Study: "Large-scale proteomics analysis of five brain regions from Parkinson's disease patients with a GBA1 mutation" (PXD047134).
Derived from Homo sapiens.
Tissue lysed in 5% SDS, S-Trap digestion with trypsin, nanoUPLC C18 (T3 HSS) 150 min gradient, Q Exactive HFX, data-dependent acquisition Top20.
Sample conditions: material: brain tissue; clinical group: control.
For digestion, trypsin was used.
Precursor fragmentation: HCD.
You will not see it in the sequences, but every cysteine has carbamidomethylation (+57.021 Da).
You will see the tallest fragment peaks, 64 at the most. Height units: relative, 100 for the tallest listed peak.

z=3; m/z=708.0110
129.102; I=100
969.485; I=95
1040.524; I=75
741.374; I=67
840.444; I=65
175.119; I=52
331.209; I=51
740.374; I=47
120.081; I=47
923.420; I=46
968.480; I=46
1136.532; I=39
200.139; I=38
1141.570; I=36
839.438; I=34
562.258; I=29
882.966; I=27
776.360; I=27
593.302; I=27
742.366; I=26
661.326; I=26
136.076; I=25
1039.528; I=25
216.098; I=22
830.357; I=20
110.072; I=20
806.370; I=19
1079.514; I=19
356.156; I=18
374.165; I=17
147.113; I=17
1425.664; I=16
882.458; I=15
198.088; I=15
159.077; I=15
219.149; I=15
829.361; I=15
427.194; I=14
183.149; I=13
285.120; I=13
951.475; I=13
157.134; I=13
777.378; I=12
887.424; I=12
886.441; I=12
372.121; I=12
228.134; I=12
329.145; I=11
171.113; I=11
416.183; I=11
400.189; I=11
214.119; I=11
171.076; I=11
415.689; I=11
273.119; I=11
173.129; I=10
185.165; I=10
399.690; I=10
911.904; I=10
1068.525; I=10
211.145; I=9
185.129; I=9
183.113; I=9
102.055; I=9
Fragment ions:
120.08 Imm-F
175.12 y1+
198.09 b2-NH3+
214.12 int(GGV)
216.10 int(GTG)
228.13 int(AVG)
273.12 y2-NH3+
329.15 int(GGVD)
356.16 b4-NH3+
399.69 b9-H2O++
562.26 y5+
661.33 y6+
776.36 y7+
887.42 b10+
923.42 y8+
968.48 b11-H2O+
1079.51 y10+
1136.53 y11+
Proposed peptide: R[Deamidated]GTGGVDTAAVGGVFDVSNADR
Conf.: about even
Measured neutral mass: 2121.011 Da